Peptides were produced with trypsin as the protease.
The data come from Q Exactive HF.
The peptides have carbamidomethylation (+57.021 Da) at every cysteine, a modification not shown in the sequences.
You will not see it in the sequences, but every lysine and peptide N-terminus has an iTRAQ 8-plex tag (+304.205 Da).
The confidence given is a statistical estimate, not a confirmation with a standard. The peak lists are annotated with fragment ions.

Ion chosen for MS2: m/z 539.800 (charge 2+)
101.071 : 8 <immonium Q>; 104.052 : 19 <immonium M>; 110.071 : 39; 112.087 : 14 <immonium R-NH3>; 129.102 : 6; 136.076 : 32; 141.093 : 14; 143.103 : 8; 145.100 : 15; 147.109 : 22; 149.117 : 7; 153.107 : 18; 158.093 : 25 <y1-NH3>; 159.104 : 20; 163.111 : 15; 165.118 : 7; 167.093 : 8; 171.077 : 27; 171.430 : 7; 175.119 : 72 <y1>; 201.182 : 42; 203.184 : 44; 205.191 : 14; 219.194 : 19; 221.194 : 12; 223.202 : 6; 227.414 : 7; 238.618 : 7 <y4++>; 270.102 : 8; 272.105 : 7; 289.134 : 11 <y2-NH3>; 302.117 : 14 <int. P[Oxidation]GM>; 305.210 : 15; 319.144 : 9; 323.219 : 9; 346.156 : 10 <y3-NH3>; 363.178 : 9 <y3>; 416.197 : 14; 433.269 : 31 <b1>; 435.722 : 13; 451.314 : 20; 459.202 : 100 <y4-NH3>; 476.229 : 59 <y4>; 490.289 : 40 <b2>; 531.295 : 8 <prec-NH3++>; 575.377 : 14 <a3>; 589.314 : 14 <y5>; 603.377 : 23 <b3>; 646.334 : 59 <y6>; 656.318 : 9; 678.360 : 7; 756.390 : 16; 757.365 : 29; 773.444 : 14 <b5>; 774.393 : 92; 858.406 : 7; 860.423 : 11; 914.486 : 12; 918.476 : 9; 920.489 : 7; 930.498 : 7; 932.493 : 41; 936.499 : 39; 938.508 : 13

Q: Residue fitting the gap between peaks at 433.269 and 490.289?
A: Taking the difference yields 57.020, in agreement with glycine (G), residue mass 57.021.

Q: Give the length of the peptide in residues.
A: Residue count: 7.

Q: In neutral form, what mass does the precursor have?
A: Take the m/z, subtract 1.00728, multiply what remains by 2, and you get 1077.585 Da.

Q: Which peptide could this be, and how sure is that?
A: QGLP[Oxidation]GMR
Confidence: strong
Next best: none found

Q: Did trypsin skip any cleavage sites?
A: Missed sites: 0.

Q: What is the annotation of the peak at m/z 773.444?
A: m/z: 773.444 | Ion: b5 | Description: the first 5 residues (QGLPG), charge 1+